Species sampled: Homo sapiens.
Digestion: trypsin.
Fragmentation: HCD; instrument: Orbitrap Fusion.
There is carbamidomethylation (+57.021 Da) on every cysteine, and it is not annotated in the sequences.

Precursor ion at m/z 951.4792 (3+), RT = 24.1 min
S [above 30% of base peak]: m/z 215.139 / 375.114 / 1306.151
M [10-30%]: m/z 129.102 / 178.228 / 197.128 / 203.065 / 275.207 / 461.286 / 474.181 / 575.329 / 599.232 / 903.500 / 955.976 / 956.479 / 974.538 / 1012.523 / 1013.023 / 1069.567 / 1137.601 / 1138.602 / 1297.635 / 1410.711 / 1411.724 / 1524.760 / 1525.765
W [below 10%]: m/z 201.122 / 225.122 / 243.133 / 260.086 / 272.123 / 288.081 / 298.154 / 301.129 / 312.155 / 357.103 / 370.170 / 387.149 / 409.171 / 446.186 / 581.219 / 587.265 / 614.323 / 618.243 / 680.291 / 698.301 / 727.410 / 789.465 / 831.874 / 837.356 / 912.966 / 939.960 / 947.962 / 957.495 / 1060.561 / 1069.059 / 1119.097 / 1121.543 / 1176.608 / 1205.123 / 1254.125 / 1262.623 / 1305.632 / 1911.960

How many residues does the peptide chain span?
25 residues long.

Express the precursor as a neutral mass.
It is 2851.416 Da, since (m/z − 1.00728) × 3 gives that value.

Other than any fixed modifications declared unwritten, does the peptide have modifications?
No modification to report.

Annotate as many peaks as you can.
[(275.207, "y2 +KK"), (461.286, "y3 +W"), (575.329, "y4 +N"), (789.465, "y6 +TI"), (903.500, "y7 +N"), (974.538, "y8 +A"), (1137.601, "y9 +Y"), (1297.635, "y10 +C"), (1410.711, "y11 +L"), (1524.760, "y12 +N"), (955.976, "y16^2"), (1012.523, "y17^2 +I"), (1069.059, "y18^2 +I"), (1305.632, "y23^2"), (243.133, "b2 +EI"), (129.102, "y1-18"), (1060.561, "y18-17^2"), (225.122, "b2-18"), (312.155, "b3-18"), (599.232, "b6-18"), (698.301, "b7-18"), (215.139, "a2"), (201.122, "internal IS"), (203.065, "internal SD"), (260.086, "internal SDG"), (272.123, "internal GDV"), (288.081, "internal DGD"), (301.129, "internal NW"), (375.114, "internal SDGD"), (387.149, "internal DGDV"), (956.479, "y16^2 iso1"), (1013.023, "y17^2 iso1"), (1138.602, "y9 iso1"), (1411.724, "y11 iso1"), (1525.765, "y12 iso1")]

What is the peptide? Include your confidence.
EISDGDVIISGNKNLCYANTINWKK
How sure: 99%

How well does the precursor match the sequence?
Compared with the calculated m/z (951.4798), the error amounts to -0.6 ppm.

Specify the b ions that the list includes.
b2.

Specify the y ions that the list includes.
y2, y3, y4, y6, y7, y8, y9, y10, y11, y12, y16, y17, y18 and y23.

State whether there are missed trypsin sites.
n = 2; after K13 and K24.